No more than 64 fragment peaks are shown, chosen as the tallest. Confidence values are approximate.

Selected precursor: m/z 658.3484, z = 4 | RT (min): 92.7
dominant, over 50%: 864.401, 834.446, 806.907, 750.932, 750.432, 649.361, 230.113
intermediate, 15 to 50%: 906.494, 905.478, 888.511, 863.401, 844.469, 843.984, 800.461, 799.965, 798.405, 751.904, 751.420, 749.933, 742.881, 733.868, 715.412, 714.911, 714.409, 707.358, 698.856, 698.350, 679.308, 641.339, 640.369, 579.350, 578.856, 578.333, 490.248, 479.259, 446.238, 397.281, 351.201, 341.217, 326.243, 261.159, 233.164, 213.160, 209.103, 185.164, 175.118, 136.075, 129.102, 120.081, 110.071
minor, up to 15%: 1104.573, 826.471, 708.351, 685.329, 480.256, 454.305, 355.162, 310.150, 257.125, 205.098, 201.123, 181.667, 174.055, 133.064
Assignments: 351.201 (y3 +FGK) | 479.259 (y5 +GA) | 578.333 (y6 +V) | 649.361 (y7 +A) | 834.446 (y9 +GQ) | 905.478 (y10 +A) | 209.103 (b2 +AH) | 310.150 (b3 +T) | 480.256 (b5 +VA) | 707.358 (b14++) | 742.881 (b15++ +A) | 806.907 (b16++ +Q) | 129.102 (y1-H2O) | 698.350 (b14-H2O++) | 733.868 (b15-H2O++) | 257.125 (int AGQ) | 110.071 (imm(H)) | 120.081 (imm(F)) | 698.856 (b14-H2O++ 13C)
Possible peptides:
1. AHTVAADLAHPEVTAQLAGQAVGAFGK | probable
Modifications: none | Chemical formula: C116H184N34O36 | Precursor error: +1.2 ppm | Bonds covered: 12 of 26 | Protein: Uncharacterized oxidoreductase Rv0927c (Rv0927c, P9WGQ5) | Protein positions: 61-87 | Neutral mass: 2629.364 Da

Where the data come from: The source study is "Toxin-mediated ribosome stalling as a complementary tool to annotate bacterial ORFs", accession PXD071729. Organism: Mycobacterium tuberculosis H37Rv. Enzymatic digestion was performed using trypsin. MS/MS acquired on Orbitrap Eclipse.